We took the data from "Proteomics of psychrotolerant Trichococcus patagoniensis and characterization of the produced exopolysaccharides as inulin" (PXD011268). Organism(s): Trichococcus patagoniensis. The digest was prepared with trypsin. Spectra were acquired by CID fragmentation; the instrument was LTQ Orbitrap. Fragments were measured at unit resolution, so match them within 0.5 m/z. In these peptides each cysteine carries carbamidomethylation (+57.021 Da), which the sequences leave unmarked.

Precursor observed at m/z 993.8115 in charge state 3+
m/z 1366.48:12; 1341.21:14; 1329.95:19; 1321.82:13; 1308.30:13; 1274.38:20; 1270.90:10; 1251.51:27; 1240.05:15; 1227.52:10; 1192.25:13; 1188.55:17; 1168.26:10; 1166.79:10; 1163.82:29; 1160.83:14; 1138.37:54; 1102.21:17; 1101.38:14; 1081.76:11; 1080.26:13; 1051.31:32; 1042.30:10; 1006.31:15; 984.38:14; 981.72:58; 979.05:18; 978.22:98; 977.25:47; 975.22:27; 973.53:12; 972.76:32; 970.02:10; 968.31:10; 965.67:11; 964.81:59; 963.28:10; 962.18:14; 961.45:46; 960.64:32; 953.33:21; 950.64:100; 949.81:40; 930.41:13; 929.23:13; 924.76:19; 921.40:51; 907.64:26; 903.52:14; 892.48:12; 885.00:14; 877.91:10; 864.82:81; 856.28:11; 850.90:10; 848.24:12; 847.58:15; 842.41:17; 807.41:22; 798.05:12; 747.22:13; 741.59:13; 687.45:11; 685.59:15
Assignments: {"950.64": "y9", "1051.31": "y10 +T", "1138.37": "y11 +S", "1251.51": "y12 +I", "1366.48": "y13 +D", "1101.38": "b10", "807.41": "b16++", "864.82": "b17++ +D", "921.40": "b18++ +I", "964.81": "b19++ +S", "1192.25": "b24++", "1329.95": "b26++ +YL"}
Rank 1: FGDS(fo)VTTDHISPAGSIDISTPAGQYLSSK
Match confidence: 15%
Could also be: FGDSVTTDHIS(fo)PAGSIDISTPAGQYLSSK (10%); FGDSVTT(fo)DHISPAGSIDISTPAGQYLSSK (5%); FGDSVT(fo)TDHISPAGSIDISTPAGQYLSSK (5%)
The fragments leave the site open.
Precursor neutral mass: 2978.413 Da